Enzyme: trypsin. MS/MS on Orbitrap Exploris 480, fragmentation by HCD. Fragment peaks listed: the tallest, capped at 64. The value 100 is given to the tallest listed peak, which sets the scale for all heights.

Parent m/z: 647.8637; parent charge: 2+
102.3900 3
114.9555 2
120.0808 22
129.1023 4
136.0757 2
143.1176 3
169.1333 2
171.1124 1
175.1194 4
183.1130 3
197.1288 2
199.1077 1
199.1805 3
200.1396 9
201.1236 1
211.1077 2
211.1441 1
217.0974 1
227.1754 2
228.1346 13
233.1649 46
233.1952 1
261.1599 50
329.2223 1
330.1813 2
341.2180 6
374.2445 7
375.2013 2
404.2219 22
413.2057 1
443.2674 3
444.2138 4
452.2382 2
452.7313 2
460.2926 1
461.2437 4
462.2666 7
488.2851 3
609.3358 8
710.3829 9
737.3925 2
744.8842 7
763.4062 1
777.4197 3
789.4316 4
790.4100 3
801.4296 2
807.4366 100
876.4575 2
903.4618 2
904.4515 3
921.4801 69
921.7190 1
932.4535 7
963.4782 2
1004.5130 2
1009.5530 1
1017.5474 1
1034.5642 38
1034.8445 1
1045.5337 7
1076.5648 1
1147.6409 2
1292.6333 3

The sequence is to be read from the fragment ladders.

From precursor m/z 647.8637 and charge 2+, the neutral mass comes to 1293.713 Da.

The y ladder begins at 19.018 (water plus a proton) and is read from the C-terminus:
y1 175.1194: +156.1016 = R
y? 462.2666: +287.1472 = a mass that would fit M + R
y? 609.3358: +147.0692 = F
y? 710.3829: +101.0471 = T
y? 807.4366: +97.0537 = P
y? 921.4801: +114.0435 = N
y? 1034.5642: +113.0841 = L/I
y? 1147.6409: +113.0767 = L/I
How far from the last y ion to MH+? 147.08 = F

We read the b series from the N-terminus, starting from a proton (1.007):
b2 261.1599: +260.1526 = a mass that would fit F + L/I
b3 374.2445: +113.0846 = L/I
b4 488.2851: +114.0406 = N

Combined: FLLNPTF(287.1472 Da)R. These steps give only the mass of each gap. Each L may be isoleucine.

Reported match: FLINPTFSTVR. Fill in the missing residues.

- STV: calculated 287.148, observed 287.1472
Calculated mass 1293.708 Da; observed 1293.713 Da.

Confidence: secure, 99%
Peaks accounted for: [(807.4366, "y7"), (921.4801, "y8"), (261.1599, "b2"), (233.1649, "a2"), (1034.5642, "y9"), (404.2219, "y7^2+"), (120.0808, "immonium F"), (228.1346, "internal IN"), (710.3829, "y6"), (200.1396, "internal IN-28"), (609.3358, "y5"), (462.2666, "y4"), (374.2445, "b3"), (341.2180, "internal LIN"), (461.2437, "y8^2+"), (175.1194, "y1"), (789.4316, "y7-18"), (904.4515, "y8-17"), (183.1130, "internal TV-18"), (790.4100, "y7-17"), (199.1805, "internal LI-28"), (488.2851, "b4"), (1004.5130, "b9-17"), (903.4618, "b8-17"), (227.1754, "internal LI"), (452.2382, "y8-18^2+"), (452.7313, "y8-17^2+"), (1147.6409, "y10"), (201.1236, "internal TV"), (171.1124, "internal PT-28"), (460.2926, "a4"), (199.1077, "internal PT")]